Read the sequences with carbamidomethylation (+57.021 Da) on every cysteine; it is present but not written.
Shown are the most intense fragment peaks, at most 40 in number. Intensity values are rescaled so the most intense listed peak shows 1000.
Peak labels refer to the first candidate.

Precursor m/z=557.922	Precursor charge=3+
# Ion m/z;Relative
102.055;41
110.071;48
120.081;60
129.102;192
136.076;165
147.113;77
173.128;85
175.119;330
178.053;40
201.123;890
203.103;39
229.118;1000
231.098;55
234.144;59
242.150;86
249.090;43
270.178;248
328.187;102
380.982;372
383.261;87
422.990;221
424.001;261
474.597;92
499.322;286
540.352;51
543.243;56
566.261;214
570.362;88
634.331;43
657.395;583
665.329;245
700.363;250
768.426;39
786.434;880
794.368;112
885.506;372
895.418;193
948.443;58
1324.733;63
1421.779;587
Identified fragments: 147.11 -> y1 +K, 234.14 -> y2 +S, 566.26 -> y5 +SNM, 665.33 -> y6 +V, 794.37 -> y7 +E, 895.42 -> y8 +T, 242.15 -> b2 +IQ, 543.24 -> b5 +DAD, 129.10 -> y1-H2O, 948.44 -> y9-H2O, 102.06 -> E immonium, 136.08 -> Y immonium
Candidates:
  IQDADYATEVSNMSK | 0.90
Modifications: none
Formula: C69H110N18O28S
Share of listed intensity explained: 17%
Bond coverage: 8 of 14
Source protein: Flagellin (fliC, P04949)
Position in protein: 456-470
Order not fixed by the main ion series: I1-Q2, D3-D5, Y6-A7, S11-M13

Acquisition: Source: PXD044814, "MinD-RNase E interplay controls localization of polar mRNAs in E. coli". Species: Escherichia coli. Experimental condition: strain: chi1488 (minicell-producing); material: minicells (cell poles); extract: anti-GFP pull-down of MS2-GFP-bound RNA, on-bead tryptic digest. Enzyme used for proteolysis: trypsin. These spectra were measured on Q Exactive Plus. Fragment m/z values are singly charged equivalents where a charge could be assigned, and as recorded otherwise.